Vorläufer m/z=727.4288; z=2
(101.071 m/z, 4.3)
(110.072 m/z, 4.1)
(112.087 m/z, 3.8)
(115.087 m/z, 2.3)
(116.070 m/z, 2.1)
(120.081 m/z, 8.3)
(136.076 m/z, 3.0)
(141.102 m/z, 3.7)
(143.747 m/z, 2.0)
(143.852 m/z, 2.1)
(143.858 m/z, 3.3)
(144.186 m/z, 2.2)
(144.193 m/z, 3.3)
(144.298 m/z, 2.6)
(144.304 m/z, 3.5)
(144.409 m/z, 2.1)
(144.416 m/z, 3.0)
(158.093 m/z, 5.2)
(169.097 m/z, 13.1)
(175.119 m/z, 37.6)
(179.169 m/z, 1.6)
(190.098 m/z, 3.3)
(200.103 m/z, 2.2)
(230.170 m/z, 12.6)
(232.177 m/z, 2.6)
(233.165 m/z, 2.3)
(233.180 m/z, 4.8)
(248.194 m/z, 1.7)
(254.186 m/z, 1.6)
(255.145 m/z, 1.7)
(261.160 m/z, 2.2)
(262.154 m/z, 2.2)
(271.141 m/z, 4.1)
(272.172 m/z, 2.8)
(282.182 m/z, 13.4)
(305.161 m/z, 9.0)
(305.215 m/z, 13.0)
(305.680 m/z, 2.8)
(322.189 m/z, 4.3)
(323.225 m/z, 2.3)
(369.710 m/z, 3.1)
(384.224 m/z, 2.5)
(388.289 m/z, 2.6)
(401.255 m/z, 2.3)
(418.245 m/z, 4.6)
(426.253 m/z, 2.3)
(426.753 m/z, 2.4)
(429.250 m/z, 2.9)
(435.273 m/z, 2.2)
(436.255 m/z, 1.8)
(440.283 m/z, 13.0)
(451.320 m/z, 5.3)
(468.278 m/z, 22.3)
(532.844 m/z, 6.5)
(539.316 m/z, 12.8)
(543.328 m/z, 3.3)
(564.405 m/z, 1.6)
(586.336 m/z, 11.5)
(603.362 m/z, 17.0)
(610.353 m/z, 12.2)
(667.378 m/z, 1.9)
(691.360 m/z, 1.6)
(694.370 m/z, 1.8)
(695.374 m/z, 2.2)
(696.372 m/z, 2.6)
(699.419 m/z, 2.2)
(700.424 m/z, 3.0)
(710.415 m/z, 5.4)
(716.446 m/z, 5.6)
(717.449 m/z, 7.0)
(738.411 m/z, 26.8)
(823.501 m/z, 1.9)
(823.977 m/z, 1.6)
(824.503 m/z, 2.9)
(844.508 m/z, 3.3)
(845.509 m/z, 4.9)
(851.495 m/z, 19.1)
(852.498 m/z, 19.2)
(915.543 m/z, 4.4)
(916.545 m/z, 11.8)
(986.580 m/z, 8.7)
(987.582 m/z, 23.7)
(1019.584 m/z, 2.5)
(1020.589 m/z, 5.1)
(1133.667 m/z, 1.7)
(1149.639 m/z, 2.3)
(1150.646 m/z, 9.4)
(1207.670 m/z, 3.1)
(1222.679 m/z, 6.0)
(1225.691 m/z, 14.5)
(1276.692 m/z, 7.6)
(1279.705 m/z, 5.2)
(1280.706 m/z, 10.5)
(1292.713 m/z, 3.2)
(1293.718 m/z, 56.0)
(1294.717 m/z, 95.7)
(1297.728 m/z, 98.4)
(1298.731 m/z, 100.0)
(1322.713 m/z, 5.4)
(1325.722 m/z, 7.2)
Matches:
- [TMTpro]-YAAQLPALFR | 99%
Mods: a TMTpro tag on the N-terminus
Calculated monoisotopic mass: 1452.8414 Da
Error: +1.1 ppm
Matched intensity: 33%
Bonds covered: 8 of 9
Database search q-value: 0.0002
Species: Homo sapiens
Residues the ladder does not order: P6-A7
What each peak is:
175.119 y1
322.189 y2
435.273 y3
603.362 y5
716.446 y6
844.508 y7
915.543 y8
986.580 y9
468.278 b1
539.316 b2
610.353 b3
738.411 b4
851.495 b5
1019.584 b7
158.093 y1-NH3
305.161 y2-NH3
418.245 y3-NH3
586.336 y5-NH3
699.419 y6-NH3
440.283 a1
710.415 a4
823.501 a5
271.141 internal AAQ
282.182 internal LPA
384.224 internal AAQL
429.250 internal PALF
101.071 immonium Q
112.087 immonium R-NH3
120.081 immonium F
136.076 immonium Y
305.215 tag ion
852.498 b5 iso1

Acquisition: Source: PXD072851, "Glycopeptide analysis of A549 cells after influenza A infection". The sample: organism: Homo sapiens; influenza A virus; strain: A549; material: cells; fraction: F13. Proteins were digested with trypsin. Fragmentation was carried out by HCD.